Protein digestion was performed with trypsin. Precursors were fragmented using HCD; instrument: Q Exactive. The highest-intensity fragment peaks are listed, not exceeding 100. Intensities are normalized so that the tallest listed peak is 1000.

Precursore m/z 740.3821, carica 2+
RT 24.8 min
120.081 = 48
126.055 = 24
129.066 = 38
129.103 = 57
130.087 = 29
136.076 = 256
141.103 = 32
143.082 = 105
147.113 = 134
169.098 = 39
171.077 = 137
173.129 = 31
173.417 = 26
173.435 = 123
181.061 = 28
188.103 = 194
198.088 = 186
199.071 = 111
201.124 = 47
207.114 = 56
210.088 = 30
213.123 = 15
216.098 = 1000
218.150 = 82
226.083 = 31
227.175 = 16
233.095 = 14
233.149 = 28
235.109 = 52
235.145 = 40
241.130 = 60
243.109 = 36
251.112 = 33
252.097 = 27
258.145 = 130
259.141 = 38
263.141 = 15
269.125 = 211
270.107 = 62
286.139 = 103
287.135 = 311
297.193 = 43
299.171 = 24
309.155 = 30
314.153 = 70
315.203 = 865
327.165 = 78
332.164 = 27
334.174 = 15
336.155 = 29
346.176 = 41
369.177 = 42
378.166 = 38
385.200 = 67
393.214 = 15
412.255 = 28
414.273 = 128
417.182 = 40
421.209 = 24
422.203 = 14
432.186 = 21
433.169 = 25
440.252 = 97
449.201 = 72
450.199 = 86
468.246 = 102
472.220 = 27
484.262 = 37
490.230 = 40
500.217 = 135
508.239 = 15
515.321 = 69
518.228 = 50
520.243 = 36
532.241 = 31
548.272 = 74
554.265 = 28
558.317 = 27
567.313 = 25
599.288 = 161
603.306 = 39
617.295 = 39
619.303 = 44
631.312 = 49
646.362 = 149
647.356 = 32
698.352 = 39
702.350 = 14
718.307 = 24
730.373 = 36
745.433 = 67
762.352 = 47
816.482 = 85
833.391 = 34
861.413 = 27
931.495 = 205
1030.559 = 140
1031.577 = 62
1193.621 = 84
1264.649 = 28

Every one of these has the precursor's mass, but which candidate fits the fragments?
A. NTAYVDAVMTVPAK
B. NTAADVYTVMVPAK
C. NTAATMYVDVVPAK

A
How many b and y ions match? 14 for A, 9 for B and 8 for C.

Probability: 99%
Peak labels: y(1)-H2O = 129.10, y(1)-NH3 = 130.09, immonium Y = 136.08, internal PA-CO = 141.10, y(1) = 147.11, internal PA = 169.10, a(2) = 188.10, b(2)-H2O = 198.09, b(2)-NH3 = 199.07, y(2)-NH3 = 201.12, internal AY-CO = 207.11, b(2) = 216.10, y(2) = 218.15, internal MT = 233.10, internal AY = 235.11, internal YV-CO = 235.15, a(3) = 259.14, internal YV = 263.14, b(3)-H2O = 269.13, b(3)-NH3 = 270.11, internal VDA = 286.14, b(3) = 287.14, y(3)-H2O = 297.19, internal VMT-H2O = 314.15, y(3) = 315.20, internal VMT = 332.16, internal AYV = 334.17, internal TAY = 336.16, internal YVD = 378.17, y(4) = 414.27, internal DAVM = 417.18, a(4) = 422.20, b(4)-H2O = 432.19, b(4)-NH3 = 433.17, internal AYVD = 449.20, b(4) = 450.20, y(5) = 515.32, b(5)-NH3 = 532.24, y(6) = 646.36, b(7)-NH3 = 718.31, y(7) = 745.43, y(9) = 931.50, y(10) = 1030.56, y(11) = 1193.62, y(12) = 1264.65